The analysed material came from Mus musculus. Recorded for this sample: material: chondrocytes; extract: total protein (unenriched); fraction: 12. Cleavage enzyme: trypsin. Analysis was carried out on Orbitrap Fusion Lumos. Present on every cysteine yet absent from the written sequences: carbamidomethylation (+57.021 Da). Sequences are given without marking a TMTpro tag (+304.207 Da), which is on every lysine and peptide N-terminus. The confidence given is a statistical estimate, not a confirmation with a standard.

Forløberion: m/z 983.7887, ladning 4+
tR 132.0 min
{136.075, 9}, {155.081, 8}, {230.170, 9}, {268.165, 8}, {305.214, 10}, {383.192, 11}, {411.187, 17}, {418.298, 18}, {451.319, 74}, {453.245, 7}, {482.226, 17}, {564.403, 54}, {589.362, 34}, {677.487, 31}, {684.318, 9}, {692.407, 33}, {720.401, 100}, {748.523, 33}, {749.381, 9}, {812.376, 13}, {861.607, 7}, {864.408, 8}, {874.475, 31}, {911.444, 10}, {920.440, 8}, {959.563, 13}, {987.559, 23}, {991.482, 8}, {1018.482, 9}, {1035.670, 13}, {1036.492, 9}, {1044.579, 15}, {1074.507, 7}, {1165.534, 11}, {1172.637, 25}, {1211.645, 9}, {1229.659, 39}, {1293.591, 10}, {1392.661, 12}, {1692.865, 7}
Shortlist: {"LGGGMPGLGQGPPTDAPAVDTAEQVYISSLALLK": 0.90}
Modifications: only the fixed ones; Monoisotopic mass: 3931.1262 Da; Matched intensity: 83%; Species: Mus musculus; Precursor neutral mass: 3931.126 Da; Order taken from the database: P6-G7, P12-I27
Fragment ions:
- 136.075: immonium Y
- 155.081: int(PG)
- 268.165: int(PGL)
- 305.214: cleaved tag
- 383.192: int(PAVD)
- 411.187: int(PPTD)
- 418.298: b1
- 451.319: y1
- 453.245: int(PGLGQ)
- 482.226: int(PPTDA)
- 564.403: y2
- 589.362: b4
- 677.487: y3
- 692.407: a5
- 720.401: b5
- 748.523: y4
- 861.607: y5
- 874.475: b7
- 959.563: a8
- 987.559: b8
- 1035.670: y7
- 1044.579: b9
- 1172.637: b10
- 1211.645: b11-H2O
- 1229.659: b11
- 1692.865: b16-H2O